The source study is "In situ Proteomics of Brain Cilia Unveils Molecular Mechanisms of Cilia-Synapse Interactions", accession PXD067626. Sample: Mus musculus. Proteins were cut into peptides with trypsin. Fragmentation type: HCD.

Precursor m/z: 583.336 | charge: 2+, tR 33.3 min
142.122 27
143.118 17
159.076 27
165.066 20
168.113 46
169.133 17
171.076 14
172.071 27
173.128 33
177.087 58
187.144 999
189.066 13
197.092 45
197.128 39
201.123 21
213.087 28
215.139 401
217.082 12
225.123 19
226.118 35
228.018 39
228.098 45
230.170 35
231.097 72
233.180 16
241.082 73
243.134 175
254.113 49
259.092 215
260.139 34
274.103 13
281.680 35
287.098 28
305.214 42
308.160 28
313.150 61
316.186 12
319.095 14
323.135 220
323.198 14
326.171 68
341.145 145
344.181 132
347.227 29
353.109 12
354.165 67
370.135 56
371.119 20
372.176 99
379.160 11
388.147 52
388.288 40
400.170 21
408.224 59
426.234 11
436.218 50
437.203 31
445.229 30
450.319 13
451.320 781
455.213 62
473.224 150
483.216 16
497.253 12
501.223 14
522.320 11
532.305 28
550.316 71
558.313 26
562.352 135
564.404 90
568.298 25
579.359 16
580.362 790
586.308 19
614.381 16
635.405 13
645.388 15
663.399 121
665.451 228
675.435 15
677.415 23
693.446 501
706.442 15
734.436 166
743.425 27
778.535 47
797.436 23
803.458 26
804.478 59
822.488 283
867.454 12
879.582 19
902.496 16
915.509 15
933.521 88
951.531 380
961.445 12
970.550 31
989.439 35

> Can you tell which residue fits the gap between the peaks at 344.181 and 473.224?
A difference of 129.043 is observed; it matches glutamate (E), residue mass 129.043.

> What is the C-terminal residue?
Lysine, K.

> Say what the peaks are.
a2 at 187.14, b2-H2O at 197.13, b2 at 215.14, int(IE-H2O) at 225.12, int(EE-CO) at 231.10, int(EE-H2O) at 241.08, int(IE) at 243.13, int(EE) at 259.09, whole tag at 305.21, a3 at 316.19, b3-H2O at 326.17, b3 at 344.18, int(IEE-H2O) at 354.17, int(IEE) at 372.18, a4 at 445.23, y1 at 451.32, b4-H2O at 455.21, b4 at 473.22, a5 at 558.31, y2-H2O at 562.35, b5-H2O at 568.30, y2 at 580.36, b5 at 586.31, y3-H2O at 675.44, y3 at 693.45, y4-H2O at 804.48, y4 at 822.49, y5-H2O at 933.52, y5 at 951.53

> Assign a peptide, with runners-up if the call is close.
TIEELEK[+304.2071], firm, 98%

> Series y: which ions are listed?
y1, y2, y3, y4 and y5.

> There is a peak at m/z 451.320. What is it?
The peak at m/z 451.320 comes from y1, that is, the last residue (K), charge 1+.

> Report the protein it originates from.
DNA-directed RNA polymerase III subunit RPC7 (Polr3g, Q6NXY9), residues 145 to 151; number of other genes with the same peptide: 1.

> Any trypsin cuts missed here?
Zero.